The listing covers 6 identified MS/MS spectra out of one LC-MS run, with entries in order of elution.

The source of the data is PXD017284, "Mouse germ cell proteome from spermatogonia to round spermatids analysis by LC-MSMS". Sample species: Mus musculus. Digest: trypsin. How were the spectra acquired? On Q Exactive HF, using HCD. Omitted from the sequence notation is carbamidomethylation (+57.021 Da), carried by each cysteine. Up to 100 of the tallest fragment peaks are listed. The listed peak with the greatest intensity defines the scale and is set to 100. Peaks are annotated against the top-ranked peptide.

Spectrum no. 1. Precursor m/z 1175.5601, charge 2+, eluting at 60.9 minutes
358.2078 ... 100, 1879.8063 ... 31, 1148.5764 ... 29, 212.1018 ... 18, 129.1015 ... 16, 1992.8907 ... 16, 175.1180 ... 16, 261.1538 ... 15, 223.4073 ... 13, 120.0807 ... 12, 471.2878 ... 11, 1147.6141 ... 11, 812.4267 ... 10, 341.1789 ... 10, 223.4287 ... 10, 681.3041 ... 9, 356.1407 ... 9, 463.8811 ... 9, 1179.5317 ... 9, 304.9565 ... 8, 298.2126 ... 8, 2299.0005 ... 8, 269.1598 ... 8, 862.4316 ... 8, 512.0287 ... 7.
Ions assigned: 261.1538 y_2+ +NK, 358.2078 y_3+ +P, 471.2878 y_4+ +L, 862.4316 y_7+ +FED, 1179.5317 y_10+ +SDD, 812.4267 b_7+, 1879.8063 b_16+, 1992.8907 b_17+ +L, 129.1015 y_1-H2O+, 341.1789 y_3-NH3+, 212.1018 int. PN, 120.0807 immonium F
Hits:
  TSRPQELPVYSDDFEDLPNK 0.90
Elemental formula: C103H156N26O37; Protein: Histone-lysine N-methyltransferase SETD2 (Setd2, E9Q5F9)

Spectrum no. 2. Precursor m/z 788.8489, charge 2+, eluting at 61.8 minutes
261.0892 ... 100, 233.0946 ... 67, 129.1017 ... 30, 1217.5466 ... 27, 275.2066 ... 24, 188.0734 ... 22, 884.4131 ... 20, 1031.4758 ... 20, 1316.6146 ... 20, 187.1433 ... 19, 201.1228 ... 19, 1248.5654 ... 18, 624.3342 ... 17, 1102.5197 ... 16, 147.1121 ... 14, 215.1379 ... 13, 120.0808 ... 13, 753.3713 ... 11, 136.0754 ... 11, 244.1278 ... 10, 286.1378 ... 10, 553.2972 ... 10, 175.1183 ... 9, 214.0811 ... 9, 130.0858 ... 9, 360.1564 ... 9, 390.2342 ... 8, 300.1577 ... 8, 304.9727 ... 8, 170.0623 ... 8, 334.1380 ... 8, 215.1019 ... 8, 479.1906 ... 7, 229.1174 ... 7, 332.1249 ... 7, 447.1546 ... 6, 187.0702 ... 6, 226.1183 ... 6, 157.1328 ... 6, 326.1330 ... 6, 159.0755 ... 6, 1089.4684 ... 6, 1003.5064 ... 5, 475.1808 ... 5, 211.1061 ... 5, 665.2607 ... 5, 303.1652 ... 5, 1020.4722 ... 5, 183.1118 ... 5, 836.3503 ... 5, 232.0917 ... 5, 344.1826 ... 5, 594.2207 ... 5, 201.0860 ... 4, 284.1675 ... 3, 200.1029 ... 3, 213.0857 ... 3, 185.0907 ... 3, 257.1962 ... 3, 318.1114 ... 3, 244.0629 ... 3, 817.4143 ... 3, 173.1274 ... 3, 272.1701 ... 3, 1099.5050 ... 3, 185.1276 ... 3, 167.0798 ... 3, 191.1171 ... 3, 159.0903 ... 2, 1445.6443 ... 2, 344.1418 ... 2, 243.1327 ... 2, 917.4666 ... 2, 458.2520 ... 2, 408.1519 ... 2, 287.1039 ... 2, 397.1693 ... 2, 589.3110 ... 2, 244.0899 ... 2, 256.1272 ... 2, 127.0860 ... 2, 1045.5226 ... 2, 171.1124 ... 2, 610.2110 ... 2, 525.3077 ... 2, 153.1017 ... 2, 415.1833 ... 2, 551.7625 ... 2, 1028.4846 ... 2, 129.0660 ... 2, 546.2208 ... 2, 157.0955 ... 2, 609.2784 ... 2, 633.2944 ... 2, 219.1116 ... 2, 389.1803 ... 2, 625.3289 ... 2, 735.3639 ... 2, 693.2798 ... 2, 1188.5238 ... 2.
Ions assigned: 147.1121 y_1+ +K, 275.2066 y_2+ +K, 390.2342 y_3+ +D, 553.2972 y_4+ +Y, 624.3342 y_5+ +A, 753.3713 y_6+ +E, 884.4131 y_7+ +M, 1031.4758 y_8+ +F, 1102.5197 y_9+ +A, 551.7625 y_9++, 1217.5466 y_10+ +D, 609.2784 y_10++, 1316.6146 y_11+ +V, 1445.6443 y_12+ +E, 261.0892 b_2+ +ME, 360.1564 b_3+ +V, 475.1808 b_4+ +D, 546.2208 b_5+ +A, 693.2798 b_6+ +F, 129.1017 y_1-H2O+, 130.0858 y_1-NH3+, 257.1962 y_2-H2O+, 735.3639 y_6-H2O+, 233.0946 a_2+, 159.0755 int. DA-CO, 187.0702 int. DA, 191.1171 int. AF-CO, 201.0860 int. EA, 201.1228 int. EV-CO, 211.1061 int. EV-H2O, 215.1019 int. VD, 219.1116 int. AF, 229.1174 int. EV, 244.1278 int. DK, 286.1378 int. VDA, 326.1330 int. EVD-H2O, 332.1249 int. MEA, 334.1380 int. DAF, 344.1418 int. EVD, 415.1833 int. EVDA, 479.1906 int. AFME, 120.0808 immonium F, 136.0754 immonium Y
Hits:
  MEVDAFMEAYDKK 0.99
Elemental formula: C69H105N15O23S2; Protein: Ribosomal RNA-processing protein 7 homolog A (Rrp7a, Q9D1C9)

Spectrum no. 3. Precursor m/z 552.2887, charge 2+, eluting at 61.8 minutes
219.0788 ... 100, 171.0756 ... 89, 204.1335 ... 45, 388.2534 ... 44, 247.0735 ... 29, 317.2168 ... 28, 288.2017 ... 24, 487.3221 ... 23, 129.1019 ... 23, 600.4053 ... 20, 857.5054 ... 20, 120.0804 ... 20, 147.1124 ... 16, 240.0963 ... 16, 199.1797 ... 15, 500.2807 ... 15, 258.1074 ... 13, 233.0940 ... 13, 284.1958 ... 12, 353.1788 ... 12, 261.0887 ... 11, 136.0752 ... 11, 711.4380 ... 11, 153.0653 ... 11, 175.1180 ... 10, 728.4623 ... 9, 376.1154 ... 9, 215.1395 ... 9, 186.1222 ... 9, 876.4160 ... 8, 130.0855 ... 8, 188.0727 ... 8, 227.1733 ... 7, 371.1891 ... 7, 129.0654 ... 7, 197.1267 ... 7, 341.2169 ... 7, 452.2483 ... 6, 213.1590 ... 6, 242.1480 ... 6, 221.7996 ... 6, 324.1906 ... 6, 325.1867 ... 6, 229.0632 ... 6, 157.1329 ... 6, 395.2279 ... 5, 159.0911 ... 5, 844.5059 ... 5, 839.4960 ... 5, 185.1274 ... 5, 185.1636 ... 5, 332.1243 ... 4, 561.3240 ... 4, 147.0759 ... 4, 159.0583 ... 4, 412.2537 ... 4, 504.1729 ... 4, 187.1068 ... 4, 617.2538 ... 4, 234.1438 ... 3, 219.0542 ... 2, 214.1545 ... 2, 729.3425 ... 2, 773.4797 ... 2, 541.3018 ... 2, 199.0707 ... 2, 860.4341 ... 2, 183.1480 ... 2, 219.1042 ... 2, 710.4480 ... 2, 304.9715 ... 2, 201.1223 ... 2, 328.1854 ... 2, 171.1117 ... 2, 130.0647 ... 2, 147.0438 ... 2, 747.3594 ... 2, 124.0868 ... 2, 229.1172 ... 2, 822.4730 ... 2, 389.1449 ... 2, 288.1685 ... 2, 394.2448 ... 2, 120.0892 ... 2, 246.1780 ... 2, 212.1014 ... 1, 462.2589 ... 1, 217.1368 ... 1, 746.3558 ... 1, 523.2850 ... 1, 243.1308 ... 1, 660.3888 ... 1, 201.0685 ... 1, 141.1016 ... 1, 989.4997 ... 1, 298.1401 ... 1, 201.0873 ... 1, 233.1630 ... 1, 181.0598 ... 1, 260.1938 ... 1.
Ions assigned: 147.1124 y_1+ +K, 204.1335 y_2+ +G, 317.2168 y_3+ +L, 388.2534 y_4+ +A, 487.3221 y_5+ +V, 600.4053 y_6+ +L, 728.4623 y_7+ +Q, 857.5054 y_8+ +E, 247.0735 b_2+ +DM, 376.1154 b_3+ +E, 504.1729 b_4+ +Q, 617.2538 b_5+ +L, 129.1019 y_1-H2O+, 130.0855 y_1-NH3+, 186.1222 y_2-H2O+, 187.1068 y_2-NH3+, 711.4380 y_7-NH3+, 839.4960 y_8-H2O+, 229.0632 b_2-H2O+, 219.0788 a_2+, 157.1329 int. AL-CO, 171.1117 int. VA, 185.1274 int. AL, 185.1636 int. LV-CO, 213.1590 int. LV, 214.1545 int. QL-CO, 233.0940 int. ME-CO, 240.0963 int. EQ-H2O, 242.1480 int. QL, 258.1074 int. EQ, 261.0887 int. ME, 284.1958 int. LVA, 341.2169 int. QLV, 353.1788 int. EQL-H2O, 371.1891 int. EQL, 389.1449 int. MEQ, 412.2537 int. QLVA
Hits:
  DMEQLVALGK 0.99
Elemental formula: C47H82N12O16S; Protein: ATP-dependent DNA helicase DDX11 (Ddx11, Q6AXC6)

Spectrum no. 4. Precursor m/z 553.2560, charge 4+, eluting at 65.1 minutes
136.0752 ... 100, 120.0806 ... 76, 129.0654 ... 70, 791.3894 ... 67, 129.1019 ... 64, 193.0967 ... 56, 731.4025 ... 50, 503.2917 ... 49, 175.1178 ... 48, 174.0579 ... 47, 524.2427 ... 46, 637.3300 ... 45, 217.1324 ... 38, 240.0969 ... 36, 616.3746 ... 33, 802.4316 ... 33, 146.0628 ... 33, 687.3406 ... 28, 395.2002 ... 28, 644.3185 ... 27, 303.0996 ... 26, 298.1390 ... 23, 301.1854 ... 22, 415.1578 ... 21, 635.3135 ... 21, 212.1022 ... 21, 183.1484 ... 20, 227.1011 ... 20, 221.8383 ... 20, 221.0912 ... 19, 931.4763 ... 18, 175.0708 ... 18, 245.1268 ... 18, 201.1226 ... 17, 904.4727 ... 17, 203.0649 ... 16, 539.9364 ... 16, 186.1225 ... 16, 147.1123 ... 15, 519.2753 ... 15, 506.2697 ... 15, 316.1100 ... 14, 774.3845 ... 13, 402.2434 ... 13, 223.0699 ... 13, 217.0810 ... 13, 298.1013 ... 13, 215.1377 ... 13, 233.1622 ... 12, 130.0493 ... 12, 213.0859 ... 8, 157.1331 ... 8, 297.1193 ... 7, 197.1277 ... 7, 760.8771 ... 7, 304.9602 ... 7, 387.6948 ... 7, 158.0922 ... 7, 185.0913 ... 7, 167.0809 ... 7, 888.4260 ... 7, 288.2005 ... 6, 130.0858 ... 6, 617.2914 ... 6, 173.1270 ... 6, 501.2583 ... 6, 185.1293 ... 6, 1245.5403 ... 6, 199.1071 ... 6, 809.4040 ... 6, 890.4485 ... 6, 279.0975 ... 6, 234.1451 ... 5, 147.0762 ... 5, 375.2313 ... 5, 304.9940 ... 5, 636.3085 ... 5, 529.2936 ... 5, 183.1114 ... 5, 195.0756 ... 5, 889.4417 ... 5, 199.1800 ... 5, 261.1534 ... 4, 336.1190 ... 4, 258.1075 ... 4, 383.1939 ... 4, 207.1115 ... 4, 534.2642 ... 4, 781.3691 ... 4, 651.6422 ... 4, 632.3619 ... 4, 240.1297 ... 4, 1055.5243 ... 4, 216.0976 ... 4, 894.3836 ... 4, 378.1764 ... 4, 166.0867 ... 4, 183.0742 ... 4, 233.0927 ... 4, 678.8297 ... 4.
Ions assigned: 175.1178 y_1+ +R, 395.2002 y_3+ +GY, 524.2427 y_4+ +E, 637.3300 y_5+ +L, 774.3845 y_6+ +H, 387.6948 y_6++, 888.4260 y_7+ +N, 501.2583 y_8++ +L, 687.3406 y_11++ +KED, 760.8771 y_12++ +F, 809.4040 y_13++ +P, 539.9364 y_13+++, 651.6422 y_16+++ +GYD, 258.1075 b_2+ +EQ, 158.0922 y_1-NH3+, 378.1764 y_3-NH3+, 678.8297 y_11-NH3++, 240.0969 b_2-H2O+, 297.1193 b_3-H2O+, 298.1013 b_3-NH3+, 336.1190 int. GYD, 617.2914 int. PFKED, 120.0806 immonium F, 136.0752 immonium Y
Hits:
  EQGYDPFKEDLNHLEGYR 0.99
Elemental formula: C98H140N26O33; Protein: Nucleotide triphosphate diphosphatase NUDT15 (Nudt15, Q8BG93)

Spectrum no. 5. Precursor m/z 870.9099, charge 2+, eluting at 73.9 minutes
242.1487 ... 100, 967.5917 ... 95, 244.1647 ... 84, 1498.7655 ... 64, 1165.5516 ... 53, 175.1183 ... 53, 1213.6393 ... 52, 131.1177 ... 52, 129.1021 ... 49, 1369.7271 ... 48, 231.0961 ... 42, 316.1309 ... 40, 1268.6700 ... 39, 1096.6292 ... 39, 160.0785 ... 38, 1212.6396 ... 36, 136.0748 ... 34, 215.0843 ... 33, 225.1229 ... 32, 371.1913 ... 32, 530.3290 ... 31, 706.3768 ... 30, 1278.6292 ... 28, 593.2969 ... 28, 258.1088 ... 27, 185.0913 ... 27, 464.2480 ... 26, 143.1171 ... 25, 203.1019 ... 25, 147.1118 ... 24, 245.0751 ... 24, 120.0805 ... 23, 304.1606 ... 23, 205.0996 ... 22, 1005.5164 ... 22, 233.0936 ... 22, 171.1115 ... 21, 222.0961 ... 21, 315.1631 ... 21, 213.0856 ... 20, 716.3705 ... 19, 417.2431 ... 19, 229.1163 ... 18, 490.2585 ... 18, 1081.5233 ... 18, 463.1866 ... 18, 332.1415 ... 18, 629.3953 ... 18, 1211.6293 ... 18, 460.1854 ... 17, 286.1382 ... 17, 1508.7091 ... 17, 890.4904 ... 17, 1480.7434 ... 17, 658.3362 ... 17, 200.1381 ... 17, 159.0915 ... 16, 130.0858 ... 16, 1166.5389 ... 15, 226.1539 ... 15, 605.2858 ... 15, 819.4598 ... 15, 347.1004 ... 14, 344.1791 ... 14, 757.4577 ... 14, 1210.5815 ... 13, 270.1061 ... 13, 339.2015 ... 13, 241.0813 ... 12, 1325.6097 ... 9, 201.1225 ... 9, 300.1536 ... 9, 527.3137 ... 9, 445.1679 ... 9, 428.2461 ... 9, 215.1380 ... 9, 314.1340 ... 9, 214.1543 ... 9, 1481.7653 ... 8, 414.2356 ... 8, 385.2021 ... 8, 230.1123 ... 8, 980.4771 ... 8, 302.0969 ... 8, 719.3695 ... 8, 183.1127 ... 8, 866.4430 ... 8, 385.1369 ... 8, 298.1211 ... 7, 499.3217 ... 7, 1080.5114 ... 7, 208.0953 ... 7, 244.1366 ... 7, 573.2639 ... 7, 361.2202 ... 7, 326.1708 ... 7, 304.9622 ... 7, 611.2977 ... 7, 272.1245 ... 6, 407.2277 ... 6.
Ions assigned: 147.1118 y_1+ +K, 244.1647 y_2+ +P, 407.2277 y_3+ +Y, 464.2480 y_4+ +G, 593.2969 y_5+ +E, 706.3768 y_6+ +L, 819.4598 y_7+ +I, 890.4904 y_8+ +A, 1005.5164 y_9+ +D, 1165.5516 y_10+ +C, 1278.6292 y_11+ +L, 1508.7091 y_13+ +TE, 233.0936 b_2+ +MT, 463.1866 b_4+ +TE, 129.1021 y_1-H2O+, 130.0858 y_1-NH3+, 226.1539 y_2-H2O+, 215.0843 b_2-H2O+, 316.1309 b_3-H2O+, 445.1679 b_4-H2O+, 205.0996 a_2+, 300.1536 int. DAI, 314.1340 int. TTE-H2O, 326.1708 int. TEL-H2O, 332.1415 int. TTE, 344.1791 int. TEL, 347.1004 int. CDA, 460.1854 int. LCDA, 136.0748 immonium Y
Hits:
  MTTELCDAILEGYPK 0.99
Elemental formula: C75H121N17O26S2; Protein: Homologous-pairing protein 2 homolog (Psmc3ip, O35047)
Probably mixed in: IQETGDEPLQVLIER (2+, m/z 870.46): 175.1183 y_1+, 242.1487 b_2+, 304.1606 y_2+, 371.1913 b_3+, 417.2431 y_3+, 530.3290 y_4+, 629.3953 y_5+, 757.4577 y_6+, 967.5917 y_8+, 1096.6292 y_9+, 1210.5815 b_11+, 1369.7271 y_12+, 1498.7655 y_13+

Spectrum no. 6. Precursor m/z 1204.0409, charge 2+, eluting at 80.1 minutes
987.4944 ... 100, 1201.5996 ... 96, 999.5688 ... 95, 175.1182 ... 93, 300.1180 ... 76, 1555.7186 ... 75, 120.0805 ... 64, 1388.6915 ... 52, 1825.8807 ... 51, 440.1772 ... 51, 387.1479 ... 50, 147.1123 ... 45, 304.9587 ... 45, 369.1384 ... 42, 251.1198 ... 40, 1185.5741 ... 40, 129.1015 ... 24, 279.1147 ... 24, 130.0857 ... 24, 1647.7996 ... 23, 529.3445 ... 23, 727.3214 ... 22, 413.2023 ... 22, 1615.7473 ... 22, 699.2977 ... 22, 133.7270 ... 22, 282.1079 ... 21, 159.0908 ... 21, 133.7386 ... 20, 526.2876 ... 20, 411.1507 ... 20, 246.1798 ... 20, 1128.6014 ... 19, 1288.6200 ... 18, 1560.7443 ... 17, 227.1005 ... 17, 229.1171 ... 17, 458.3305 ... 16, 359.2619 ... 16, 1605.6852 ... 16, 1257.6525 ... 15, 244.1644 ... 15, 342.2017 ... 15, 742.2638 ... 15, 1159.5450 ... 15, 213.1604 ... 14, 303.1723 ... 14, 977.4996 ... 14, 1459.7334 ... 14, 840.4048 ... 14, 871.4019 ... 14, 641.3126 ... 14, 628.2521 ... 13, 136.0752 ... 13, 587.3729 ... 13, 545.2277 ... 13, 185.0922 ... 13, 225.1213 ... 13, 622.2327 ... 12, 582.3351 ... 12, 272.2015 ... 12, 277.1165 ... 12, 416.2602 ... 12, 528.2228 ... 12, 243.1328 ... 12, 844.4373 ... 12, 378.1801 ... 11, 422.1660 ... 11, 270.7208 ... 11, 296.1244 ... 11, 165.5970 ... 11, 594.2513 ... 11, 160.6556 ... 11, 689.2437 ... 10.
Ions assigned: 147.1123 y_1+ +K, 246.1798 y_2+ +V, 359.2619 y_3+ +L, 458.3305 y_4+ +V, 587.3729 y_5+ +E, 999.5688 y_9+, 1128.6014 y_10+ +E, 1257.6525 y_11+ +E, 1388.6915 y_12+ +M, 1459.7334 y_13+ +A, 1647.7996 y_15+ +ST, 689.2437 b_6+, 129.1015 y_1-H2O+, 130.0857 y_1-NH3+, 742.2638 b_7-H2O+
Hits:
  [Acetyl]-MEPSDSASTAMEEPDSLEVLVK 0.99
Elemental formula: C100H163N23O41S2; Protein: Large proline-rich protein BAG6 (Bag6, Q9Z1R2)